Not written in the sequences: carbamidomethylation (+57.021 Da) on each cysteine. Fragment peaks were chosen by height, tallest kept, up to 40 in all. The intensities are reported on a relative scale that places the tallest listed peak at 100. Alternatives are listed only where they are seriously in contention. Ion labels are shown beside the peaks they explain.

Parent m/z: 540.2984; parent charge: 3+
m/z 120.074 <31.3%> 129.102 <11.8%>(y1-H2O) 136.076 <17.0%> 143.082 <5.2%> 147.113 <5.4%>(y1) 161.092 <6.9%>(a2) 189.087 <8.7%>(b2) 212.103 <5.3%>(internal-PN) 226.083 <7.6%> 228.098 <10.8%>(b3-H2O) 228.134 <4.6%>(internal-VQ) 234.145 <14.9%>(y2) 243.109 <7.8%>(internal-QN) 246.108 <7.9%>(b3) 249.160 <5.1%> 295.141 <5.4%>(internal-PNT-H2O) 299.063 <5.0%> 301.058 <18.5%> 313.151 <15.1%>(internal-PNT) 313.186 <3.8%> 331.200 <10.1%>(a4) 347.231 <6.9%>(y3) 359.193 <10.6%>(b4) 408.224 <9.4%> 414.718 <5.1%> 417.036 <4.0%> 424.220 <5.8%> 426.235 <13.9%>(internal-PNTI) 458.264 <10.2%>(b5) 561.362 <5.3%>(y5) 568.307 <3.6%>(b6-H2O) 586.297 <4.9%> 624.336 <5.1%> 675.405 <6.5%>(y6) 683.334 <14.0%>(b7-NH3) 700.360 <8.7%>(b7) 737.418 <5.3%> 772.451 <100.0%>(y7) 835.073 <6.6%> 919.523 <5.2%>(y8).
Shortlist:
#1 STGLVQNFPNTIISK [99%]
Molecular formula: C72H119N19O23; Theoretical neutral mass: 1617.8726 Da; Mass error: +0.5 ppm; Matched intensity: 68%; Bonds covered: 11 of 14; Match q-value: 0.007; Protein: Merozoite surface protein 1 (MSP1, Q8I0U8); Protein's organism: Plasmodium falciparum; Neutral mass: 1617.873 Da; Peptide ends: one end was not made by the enzyme; Order taken from the database: S1-T2, Q6-N7, T11-I12

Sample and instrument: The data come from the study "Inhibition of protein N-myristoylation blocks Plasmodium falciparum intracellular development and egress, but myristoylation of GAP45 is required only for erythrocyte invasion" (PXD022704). This sample is of Plasmodium falciparum 3D7 origin. Conditions of this sample: strain: 3D7; material: schizont-stage parasites (saponin-lysed infected erythrocytes); treatment: vehicle (DMSO); time: 11 hours labelling, 34 to 45 hours post-invasion; medium: RPMI 1640 with Albumax II; extract: YnMyr-labelled proteins, neutravidin enriched. The sample was digested using trypsin. Which instrument? Q Exactive.